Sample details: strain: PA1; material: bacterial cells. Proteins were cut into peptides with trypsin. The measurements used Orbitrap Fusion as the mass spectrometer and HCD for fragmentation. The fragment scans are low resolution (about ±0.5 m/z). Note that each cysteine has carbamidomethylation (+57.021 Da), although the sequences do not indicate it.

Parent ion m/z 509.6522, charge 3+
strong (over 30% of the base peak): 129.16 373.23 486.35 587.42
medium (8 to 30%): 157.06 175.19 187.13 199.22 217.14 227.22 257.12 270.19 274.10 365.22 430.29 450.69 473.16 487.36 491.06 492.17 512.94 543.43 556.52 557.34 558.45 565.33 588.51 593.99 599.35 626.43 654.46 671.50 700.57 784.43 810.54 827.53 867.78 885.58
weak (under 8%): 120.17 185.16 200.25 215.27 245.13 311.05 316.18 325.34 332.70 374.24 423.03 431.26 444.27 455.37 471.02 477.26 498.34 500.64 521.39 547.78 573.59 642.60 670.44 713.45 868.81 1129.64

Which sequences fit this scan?
(carb)-ILKPFANLTIVVR
Probability correct: 85%

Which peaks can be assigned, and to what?
175.19 = y1, 274.10 = y2, 373.23 = y3, 187.13 = y3²⁺, 486.35 = y4, 587.42 = y5, 700.57 = y6, 885.58 = y8, 1129.64 = y10, 565.33 = y10²⁺, 270.19 = b2, 713.45 = b6, 827.53 = b7, 471.02 = b8²⁺, 521.39 = b9²⁺, 257.12 = y2-NH3, 556.52 = y10-H2O²⁺, 477.26 = b4-H2O, 129.16 = a1, 157.06 = b1 or y1-H2O, 120.17 = immonium F, 374.24 = y3 13C, 487.36 = y4 13C, 588.51 = y5 13C

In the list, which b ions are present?
b2, b6, b7, b8 and b9.

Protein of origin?
Large ribosomal subunit protein uL22 (rplV, A9W4Q6), residues 108 to 120.

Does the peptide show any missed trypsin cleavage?
There are none.

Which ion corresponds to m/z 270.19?
Peak m/z 270.19 -> b2: the first 2 residues (IL), charge 1+.